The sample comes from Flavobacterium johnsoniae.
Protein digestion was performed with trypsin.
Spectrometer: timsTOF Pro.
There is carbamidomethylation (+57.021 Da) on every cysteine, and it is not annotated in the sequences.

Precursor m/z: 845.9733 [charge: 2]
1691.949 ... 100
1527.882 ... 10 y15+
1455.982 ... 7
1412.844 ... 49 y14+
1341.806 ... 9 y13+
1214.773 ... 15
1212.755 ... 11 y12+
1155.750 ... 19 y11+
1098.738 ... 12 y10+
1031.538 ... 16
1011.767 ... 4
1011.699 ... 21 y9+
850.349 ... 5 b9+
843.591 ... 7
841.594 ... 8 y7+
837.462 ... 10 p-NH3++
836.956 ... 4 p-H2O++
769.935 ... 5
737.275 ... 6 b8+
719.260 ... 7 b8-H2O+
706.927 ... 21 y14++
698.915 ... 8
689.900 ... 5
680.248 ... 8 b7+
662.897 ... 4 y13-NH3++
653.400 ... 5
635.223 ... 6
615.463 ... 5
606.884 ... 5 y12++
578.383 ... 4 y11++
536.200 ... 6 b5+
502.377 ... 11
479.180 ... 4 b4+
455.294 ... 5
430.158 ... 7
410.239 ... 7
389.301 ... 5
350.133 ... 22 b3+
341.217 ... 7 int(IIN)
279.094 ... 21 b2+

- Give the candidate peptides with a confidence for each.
  YDAEGGSGIINIILKK
Conf.: 0.99

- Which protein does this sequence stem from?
  TonB-dependent receptor (BKM63_23200, A0A1J7CJE6), residues 218 to 233; number of other genes with the same peptide: 1.

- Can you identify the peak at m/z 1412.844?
  That peak, m/z 1412.844, is y14+: the last 14 residues (AEGGSGIINIILKK), charge 1+.

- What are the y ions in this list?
  y7, y9, y10, y11, y12, y13, y14 and y15.

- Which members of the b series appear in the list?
  b2, b3, b4, b5, b7, b8 and b9.